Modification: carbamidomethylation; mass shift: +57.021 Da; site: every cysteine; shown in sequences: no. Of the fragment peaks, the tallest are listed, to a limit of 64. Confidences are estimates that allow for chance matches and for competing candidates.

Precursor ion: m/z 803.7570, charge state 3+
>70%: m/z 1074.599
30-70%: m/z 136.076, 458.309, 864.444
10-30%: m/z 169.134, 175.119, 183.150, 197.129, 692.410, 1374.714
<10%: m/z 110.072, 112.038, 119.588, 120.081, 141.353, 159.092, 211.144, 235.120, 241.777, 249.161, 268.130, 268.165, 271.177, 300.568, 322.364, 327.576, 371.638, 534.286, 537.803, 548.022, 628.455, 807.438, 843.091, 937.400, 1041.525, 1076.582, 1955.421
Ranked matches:
1. WTAENATYIATLPIGYADGLIR, probable
Modified residues: none
Elemental formula: C111H169N27O33
Mass error: +4.8 ppm
Intensity explained: 62%
Bond coverage: 6 of 21
Protein match: Alanine racemase (alr, S5ZX28)
Annotated peaks:
| m/z | ion |
|---|---|
| 136.076 | immonium Y |
| 159.092 | immonium W |
| 175.119 | y1 |
| 183.150 | internal-LP-CO |
| 211.144 | internal-LP |
| 268.165 | internal-PIG |
| 271.177 | y2-NH3 |
| 458.309 | y4 |
| 537.803 | y10++ |
| 807.438 | y7 |
| 864.444 | y8 |
| 937.400 | b8 |
| 1074.599 | y10 |

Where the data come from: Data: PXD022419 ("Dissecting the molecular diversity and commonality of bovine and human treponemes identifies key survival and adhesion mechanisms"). Sample conditions: organism: Treponema pedis; material: cell pellet. For digestion, trypsin was used. These spectra were measured on Q Exactive.